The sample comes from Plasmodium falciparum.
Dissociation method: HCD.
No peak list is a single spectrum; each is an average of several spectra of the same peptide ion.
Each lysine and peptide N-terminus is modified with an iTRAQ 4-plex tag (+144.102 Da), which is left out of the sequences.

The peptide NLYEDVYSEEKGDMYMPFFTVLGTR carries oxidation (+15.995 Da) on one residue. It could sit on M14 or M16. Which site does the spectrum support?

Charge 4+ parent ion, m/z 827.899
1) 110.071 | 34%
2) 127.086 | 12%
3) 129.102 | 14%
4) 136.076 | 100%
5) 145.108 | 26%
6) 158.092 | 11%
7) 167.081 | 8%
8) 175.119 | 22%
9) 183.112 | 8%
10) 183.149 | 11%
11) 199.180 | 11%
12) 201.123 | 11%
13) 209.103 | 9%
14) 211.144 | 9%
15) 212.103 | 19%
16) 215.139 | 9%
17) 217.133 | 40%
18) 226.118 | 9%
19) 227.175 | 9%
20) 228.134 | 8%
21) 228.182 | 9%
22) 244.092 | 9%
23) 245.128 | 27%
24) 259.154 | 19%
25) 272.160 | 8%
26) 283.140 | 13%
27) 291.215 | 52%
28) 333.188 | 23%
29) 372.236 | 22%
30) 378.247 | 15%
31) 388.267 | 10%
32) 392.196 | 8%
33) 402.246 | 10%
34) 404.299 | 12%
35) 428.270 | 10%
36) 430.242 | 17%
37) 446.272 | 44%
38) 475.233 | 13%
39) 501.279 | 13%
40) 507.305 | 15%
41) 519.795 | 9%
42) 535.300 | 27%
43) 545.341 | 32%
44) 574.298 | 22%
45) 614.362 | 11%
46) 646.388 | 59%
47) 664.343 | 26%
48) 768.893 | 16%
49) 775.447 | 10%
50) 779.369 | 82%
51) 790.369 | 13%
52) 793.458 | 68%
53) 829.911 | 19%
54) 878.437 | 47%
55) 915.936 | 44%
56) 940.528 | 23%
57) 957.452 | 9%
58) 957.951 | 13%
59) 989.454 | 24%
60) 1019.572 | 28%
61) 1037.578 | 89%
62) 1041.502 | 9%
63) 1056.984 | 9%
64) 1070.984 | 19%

Localized to M14: NLYEDVYSEEKGDM[Oxidation]YMPFFTVLGTR. The ions b14++ at 989.454 and b15++ at 1070.984 fit M14 and not M16.

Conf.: very likely
Competing matches: NLYEDVYSEEKGDMYM[Oxidation]PFFTVLGTR, long shot
Labelled peaks for the leading candidate:
- 136.076: immonium Y
- 1037.578: y9
- 779.369: b5
- 793.458: y7
- 646.388: y6
- 878.437: b6
- 446.272: y4
- 915.936: b13++
- 217.133: int. PF-CO
- 545.341: y5
- 1019.572: y9-H2O
- 245.128: int. PF
- 535.300: b3
- 664.343: b4
- 145.108: intact tag
- 989.454: b14++
- 333.188: y3
- 940.528: y8
- 175.119: y1
- 372.236: b2
- 574.298: int. EKGD
- 259.154: b1
- 829.911: b11++
- 1070.984: b15++
- 507.305: a3
- 158.092: y1-NH3
- 201.123: int. TV
- 402.246: int. EK
- 775.447: y7-H2O
- 1041.502: b7
- 272.160: int. LGT
- 392.196: int. PFF
- 183.112: int. TV-H2O